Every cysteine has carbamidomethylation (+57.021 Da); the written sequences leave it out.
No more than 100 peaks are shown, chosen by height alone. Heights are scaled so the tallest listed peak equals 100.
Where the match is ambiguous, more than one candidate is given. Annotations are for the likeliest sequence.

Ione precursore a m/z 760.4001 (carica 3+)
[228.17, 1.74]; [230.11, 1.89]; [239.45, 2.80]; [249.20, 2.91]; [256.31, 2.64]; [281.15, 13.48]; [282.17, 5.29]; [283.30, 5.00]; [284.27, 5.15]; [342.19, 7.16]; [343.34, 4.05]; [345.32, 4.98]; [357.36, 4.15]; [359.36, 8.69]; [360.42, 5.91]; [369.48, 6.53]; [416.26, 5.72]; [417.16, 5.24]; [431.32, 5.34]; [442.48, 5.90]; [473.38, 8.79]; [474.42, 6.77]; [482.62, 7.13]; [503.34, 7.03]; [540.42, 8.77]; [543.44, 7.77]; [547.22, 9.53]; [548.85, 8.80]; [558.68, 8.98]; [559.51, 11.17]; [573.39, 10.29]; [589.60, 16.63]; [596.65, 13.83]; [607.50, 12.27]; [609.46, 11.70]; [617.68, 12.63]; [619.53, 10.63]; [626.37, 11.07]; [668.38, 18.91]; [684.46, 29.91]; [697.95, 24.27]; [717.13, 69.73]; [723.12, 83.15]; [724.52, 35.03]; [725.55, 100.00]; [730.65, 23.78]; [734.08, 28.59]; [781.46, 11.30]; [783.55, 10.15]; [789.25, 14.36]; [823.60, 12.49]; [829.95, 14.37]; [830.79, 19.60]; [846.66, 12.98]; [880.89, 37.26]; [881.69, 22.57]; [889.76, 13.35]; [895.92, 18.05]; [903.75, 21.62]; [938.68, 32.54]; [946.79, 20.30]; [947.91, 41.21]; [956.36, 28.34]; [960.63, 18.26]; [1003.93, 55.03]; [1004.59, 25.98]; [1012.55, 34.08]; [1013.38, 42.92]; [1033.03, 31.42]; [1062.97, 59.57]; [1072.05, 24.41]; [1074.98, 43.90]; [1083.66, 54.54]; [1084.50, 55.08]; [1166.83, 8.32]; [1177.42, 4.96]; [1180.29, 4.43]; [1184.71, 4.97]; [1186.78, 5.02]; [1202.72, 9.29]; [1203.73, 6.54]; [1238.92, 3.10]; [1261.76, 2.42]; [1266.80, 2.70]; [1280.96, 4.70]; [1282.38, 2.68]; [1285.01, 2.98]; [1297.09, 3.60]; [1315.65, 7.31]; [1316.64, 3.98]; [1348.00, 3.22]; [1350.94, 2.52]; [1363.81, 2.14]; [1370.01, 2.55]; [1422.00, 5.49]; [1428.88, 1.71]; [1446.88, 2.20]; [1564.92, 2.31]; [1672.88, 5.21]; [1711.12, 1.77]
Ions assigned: 503.34 = y4-17, 558.68 = y15^3, 589.60 = b10^2, 607.50 = y16^3 or b4, 619.53 = y5, 723.12 = y13^2, 830.79 = b14^2, 880.89 = b15^2, 946.79 = y8, 1003.93 = y17^2, 1083.66 = y18^2, 1177.42 = b10, 1446.88 = b12, 1672.88 = y15
Peptide candidates:
  LCWFLDEAAARLLTVPFEK [strong, 95%]
Modifications: only the fixed ones | Error: -1.6 ppm | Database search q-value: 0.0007 | Order taken from the database: W3-F4, L5-D6, E7-A10, L13-T14, P16-K19

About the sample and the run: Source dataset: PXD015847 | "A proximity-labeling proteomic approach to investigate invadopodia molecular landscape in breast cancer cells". Organism of origin: Homo sapiens. Sample conditions: strain: MDA-MB-231; material: cells; extract: avidin pulldown of biotinylated proteins. The protease here was trypsin. Data were collected on LTQ Orbitrap Velos. The fragment scans are low resolution (about ±0.5 m/z).